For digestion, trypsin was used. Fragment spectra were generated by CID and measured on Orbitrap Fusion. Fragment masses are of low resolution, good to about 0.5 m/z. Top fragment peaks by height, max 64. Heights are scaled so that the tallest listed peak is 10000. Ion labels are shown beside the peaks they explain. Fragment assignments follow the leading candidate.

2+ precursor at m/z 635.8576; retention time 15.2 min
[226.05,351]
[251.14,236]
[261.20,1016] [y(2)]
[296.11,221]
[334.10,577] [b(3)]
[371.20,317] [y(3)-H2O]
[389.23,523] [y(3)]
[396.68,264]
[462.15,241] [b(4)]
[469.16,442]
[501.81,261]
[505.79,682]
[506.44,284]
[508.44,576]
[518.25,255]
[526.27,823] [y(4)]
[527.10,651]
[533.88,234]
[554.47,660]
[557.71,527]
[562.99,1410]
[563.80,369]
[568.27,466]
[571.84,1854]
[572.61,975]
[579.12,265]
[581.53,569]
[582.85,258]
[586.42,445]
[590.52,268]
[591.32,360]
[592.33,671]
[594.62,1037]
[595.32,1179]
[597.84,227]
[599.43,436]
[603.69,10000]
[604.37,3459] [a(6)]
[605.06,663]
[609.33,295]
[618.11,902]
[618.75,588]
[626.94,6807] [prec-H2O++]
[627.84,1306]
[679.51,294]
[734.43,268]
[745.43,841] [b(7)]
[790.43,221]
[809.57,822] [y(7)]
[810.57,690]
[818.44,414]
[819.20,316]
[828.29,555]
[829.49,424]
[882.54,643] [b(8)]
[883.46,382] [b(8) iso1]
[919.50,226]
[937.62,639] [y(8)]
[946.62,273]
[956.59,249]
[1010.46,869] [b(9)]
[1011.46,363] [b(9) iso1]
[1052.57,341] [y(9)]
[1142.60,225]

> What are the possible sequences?
1. M[Oxidation]ADKGIIHKNK (0.99)

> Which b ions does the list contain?
b3, b4, b7, b8 and b9.